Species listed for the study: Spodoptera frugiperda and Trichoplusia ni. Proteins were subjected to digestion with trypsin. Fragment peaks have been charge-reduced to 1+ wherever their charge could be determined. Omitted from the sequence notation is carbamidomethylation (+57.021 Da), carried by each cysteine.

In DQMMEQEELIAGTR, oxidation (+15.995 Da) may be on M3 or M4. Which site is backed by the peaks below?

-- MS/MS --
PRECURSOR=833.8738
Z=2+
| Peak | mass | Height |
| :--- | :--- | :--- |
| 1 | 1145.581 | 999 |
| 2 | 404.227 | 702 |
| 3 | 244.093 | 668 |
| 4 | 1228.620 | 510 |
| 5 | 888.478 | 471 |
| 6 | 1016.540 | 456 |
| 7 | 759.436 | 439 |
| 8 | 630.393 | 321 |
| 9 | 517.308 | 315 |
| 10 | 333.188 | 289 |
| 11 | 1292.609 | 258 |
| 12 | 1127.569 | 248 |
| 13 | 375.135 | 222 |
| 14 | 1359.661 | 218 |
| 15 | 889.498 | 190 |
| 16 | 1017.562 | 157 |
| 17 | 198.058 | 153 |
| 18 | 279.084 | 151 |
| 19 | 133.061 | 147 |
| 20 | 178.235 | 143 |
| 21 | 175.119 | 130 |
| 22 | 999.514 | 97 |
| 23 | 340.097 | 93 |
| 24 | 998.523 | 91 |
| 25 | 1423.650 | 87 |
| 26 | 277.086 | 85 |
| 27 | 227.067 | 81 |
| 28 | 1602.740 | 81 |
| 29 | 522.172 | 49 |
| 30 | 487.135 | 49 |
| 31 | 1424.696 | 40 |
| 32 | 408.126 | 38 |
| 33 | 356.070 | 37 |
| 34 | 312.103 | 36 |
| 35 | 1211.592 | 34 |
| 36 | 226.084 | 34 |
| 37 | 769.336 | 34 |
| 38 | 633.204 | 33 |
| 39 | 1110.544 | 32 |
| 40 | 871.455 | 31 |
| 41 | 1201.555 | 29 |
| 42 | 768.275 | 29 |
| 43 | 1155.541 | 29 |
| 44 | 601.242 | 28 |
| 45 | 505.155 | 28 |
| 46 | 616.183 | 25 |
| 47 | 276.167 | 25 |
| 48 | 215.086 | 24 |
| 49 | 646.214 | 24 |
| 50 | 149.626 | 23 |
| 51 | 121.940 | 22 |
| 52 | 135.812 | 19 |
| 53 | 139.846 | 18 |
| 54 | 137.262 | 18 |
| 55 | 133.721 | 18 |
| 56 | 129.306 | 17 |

Site assignment: M4 (DQMM(+15.99)EQEELIAGTR). The signal assigned to b3 at 375.135 and y11 at 1292.609 is compatible with M4 and not with M3.

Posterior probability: 0.99
Explained peaks: 175.119 = y1, 226.084 = b2-H2O, 227.067 = b2-NH3, 244.093 = b2, 276.167 = y2, 277.086 = internal-M(+15.99)E, 279.084 = internal-MM(+15.99), 333.188 = y3, 375.135 = b3, 404.227 = y4, 408.126 = internal-MM(+15.99)E, 517.308 = y5, 522.172 = b4, 630.393 = y6, 633.204 = b5-H2O, 759.436 = y7, 871.455 = y8-NH3, 888.478 = y8, 998.523 = y9-H2O, 999.514 = y9-NH3, 1016.540 = y9, 1127.569 = y10-H2O, 1145.581 = y10, 1228.620 = y11-CH4SO, 1292.609 = y11, 1359.661 = y12-CH4SO, 1423.650 = y12